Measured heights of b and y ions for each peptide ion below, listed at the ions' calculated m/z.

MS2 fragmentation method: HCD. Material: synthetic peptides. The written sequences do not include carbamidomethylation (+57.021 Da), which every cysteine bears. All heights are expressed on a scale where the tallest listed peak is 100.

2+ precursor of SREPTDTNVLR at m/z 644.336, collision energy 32
(175.119,48) "y1";(244.140,20) "b2";(288.203,7) "y2";(373.183,25) "b3";(387.271,3) "y3";(451.204,6) "b8^2";(458.248,14) "y8^2";(500.738,6) "b9^2";(501.314,4) "y4";(571.283,4) "b5";
(600.820,3) "y10^2";(602.362,100) "y5";(686.310,94) "b6";(717.389,8) "y6";(787.358,4) "b7";(818.437,7) "y7";(901.401,25) "b8";(915.489,73) "y8";(1000.469,20) "b9";(1044.532,30) "y9";
(1113.553,21) "b10"

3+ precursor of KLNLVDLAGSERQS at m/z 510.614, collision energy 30
(106.050,4) "y1";(284.694,3) "b5^2";(303.646,4) "y5^2";(332.156,5) "y6^2";(342.208,5) "b6^2";(356.229,2) "b3";(367.675,5) "y7^2";(390.210,8) "y3";(398.750,3) "b7^2";(424.217,1) "y8^2";
(434.269,2) "b8^2";(469.313,12) "b4";(519.252,13) "y4";(568.382,7) "b5";(606.284,19) "y5";(648.867,2) "b12^2";(663.306,100) "y6";(683.409,70) "b6";(712.896,2) "b13^2";(734.343,27) "y7";
(796.493,36) "b7";(847.427,2) "y8";(867.530,4) "b8";(924.551,2) "b9";(962.454,2) "y9"

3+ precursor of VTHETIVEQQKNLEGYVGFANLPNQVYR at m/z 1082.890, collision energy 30
(175.119,10) "y1";(201.123,7) "b2";(338.182,27) "y2";(467.225,23) "b4";(568.273,20) "b5";(681.357,33) "b6";(704.365,17) "b12^2";(776.405,100) "y6";(780.425,27) "b7";(853.939,3) "b15^2";
(889.489,17) "y7";(909.468,17) "b8";(935.471,17) "b16^2";(985.005,7) "b17^2";(1003.532,40) "y8";(1037.526,17) "b9";(1074.569,53) "y9";(1165.585,17) "b10";(1221.637,13) "y10";(1278.659,83) "y11";
(1283.656,7) "y22^2";(1340.198,7) "y23^2";(1377.727,20) "y12";(1405.709,23) "b25^2";(1597.812,17) "y14"

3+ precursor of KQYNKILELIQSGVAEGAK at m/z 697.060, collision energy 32
(147.113,15) "y1";(218.150,5) "y2";(275.171,21) "y3";(388.227,3) "b6^2";(404.214,16) "y4";(423.719,3) "y9^2";(444.769,8) "b7^2";(475.251,37) "y5";(480.261,5) "y10^2";(509.290,30) "b8^2";
(534.267,12) "b4";(565.832,46) "b9^2";(574.320,7) "y6";(622.374,4) "b10^2";(631.341,51) "y7";(662.362,10) "b5";(718.373,100) "y8";(758.430,6) "b13^2";(775.446,25) "b6";(846.432,82) "y9";
(888.530,20) "b7";(959.516,47) "y10";(1017.573,45) "b8";(1072.600,8) "y11";(1130.657,42) "b9";(1243.741,12) "b10"

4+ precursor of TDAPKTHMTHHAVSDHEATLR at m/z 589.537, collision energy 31
(175.119,19) "y1";(217.082,100) "b2";(288.119,26) "b3";(288.203,5) "y2";(363.698,41) "y6^2";(376.190,5) "b7^2";(389.251,17) "y3";(412.542,28) "y11^3";(421.212,5) "y7^2";(443.544,2) "b12^3";
(458.229,22) "y12^3";(460.288,83) "y4";(464.728,12) "y8^2";(476.566,2) "b13^3";(491.911,10) "y13^3";(492.234,9) "b9^2";(513.267,17) "b5";(514.262,16) "y9^2";(535.591,7) "y14^3";(543.919,5) "b15^3";
(549.781,43) "y10^2";(560.764,10) "b10^2";(581.278,26) "y15^3";(614.960,29) "y16^3";(618.310,66) "y11^2";(629.293,9) "b11^2";(632.620,21) "b17^3";(656.299,5) "b18^3";(657.659,21) "y17^3";(664.812,7) "b12^2";
(686.839,14) "y12^2";(690.010,91) "y18^3";(713.689,43) "y19^3";(714.346,29) "b13^2";(726.389,14) "y6";(737.363,14) "y13^2";(751.373,7) "b7";(752.031,14) "y20^3";(757.862,2) "b14^2";(802.884,9) "y14^2";
(815.376,34) "b15^2";(841.416,5) "y7";(871.413,9) "y15^2";(882.414,3) "b8";(883.905,3) "b16^2";(921.937,10) "y16^2";(928.448,16) "y8";(983.461,3) "b9";(1027.517,12) "y9";(1098.554,10) "y10";
(1120.520,5) "b10";(1235.613,2) "y11"